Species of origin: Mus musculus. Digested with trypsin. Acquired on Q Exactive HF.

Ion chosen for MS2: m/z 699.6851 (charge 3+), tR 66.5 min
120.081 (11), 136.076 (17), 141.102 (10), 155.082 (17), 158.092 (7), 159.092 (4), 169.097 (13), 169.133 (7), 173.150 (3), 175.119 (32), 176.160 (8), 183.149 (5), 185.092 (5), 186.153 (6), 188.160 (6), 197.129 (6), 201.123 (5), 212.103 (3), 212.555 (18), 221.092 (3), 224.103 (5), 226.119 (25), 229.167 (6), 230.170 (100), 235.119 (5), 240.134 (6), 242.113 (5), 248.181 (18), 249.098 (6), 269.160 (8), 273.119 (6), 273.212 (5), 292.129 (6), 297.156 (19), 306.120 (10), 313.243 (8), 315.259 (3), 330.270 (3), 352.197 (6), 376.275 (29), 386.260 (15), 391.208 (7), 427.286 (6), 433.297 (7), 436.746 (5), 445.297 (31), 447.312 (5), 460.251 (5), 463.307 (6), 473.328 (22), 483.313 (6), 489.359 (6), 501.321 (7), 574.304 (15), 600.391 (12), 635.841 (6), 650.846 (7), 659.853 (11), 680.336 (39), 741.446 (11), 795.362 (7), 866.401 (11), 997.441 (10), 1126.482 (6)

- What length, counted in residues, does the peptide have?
  It contains 18 residues.

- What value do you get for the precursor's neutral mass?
  That works out to 2096.033 Da: (m/z − 1.00728) × 3.

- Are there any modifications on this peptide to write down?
  Yes. Present: a TMT 6/10/11-plex tag on K2.

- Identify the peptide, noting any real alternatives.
    SK(tmt)PGAAMVEMADGYAVDR, probability 0.99

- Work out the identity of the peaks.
  136.076 -> imm Y, 158.092 -> y1-NH3, 175.119 -> y1, 226.119 -> internal PGA, 230.170 -> tag ion, 273.119 -> y2-NH3, 292.129 -> internal GYA, 297.156 -> internal PGAA, 427.286 -> b2-H2O, 436.746 -> b7^2, 445.297 -> b2, 460.251 -> y4, 680.336 -> y6, 741.446 -> b6, 795.362 -> y7, 866.401 -> y8, 997.441 -> y9, 1126.482 -> y10

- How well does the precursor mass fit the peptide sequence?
  Theoretical m/z = 699.6817, thus error = +4.8 ppm.

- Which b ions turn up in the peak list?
  b2, b6 and b7.

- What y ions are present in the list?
  y1, y4, y6, y7, y8, y9 and y10.